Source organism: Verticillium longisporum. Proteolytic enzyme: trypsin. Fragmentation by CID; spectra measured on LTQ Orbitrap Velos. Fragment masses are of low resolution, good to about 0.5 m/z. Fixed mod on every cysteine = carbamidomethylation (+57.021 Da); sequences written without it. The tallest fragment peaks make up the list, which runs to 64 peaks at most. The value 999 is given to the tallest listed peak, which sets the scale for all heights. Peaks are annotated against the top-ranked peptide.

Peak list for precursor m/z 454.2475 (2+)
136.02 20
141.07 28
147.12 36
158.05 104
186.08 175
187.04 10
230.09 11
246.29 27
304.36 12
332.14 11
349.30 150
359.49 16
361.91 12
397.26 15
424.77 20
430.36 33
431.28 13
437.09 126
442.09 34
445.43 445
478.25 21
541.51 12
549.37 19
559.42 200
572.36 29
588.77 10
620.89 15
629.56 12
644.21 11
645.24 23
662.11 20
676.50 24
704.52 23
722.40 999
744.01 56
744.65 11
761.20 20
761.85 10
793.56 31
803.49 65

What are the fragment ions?
136.02: immonium Y
147.12: y1
158.05: a2
186.08: b2
246.29: y2
349.30: b3
430.36: y4
431.28: y4 isotope
445.43: prec-18^2+
478.25: b4
559.42: y5
645.24: b6-17
704.52: y6-18
722.40: y6
793.56: y7

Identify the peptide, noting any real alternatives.
NAYEALVK
Match confidence: 99%
Other candidates: none

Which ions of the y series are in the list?
y1, y2, y4, y5, y6 and y7.

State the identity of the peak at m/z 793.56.
The identity of the m/z 793.56 peak is y7: the last 7 residues (AYEALVK), charge 1+.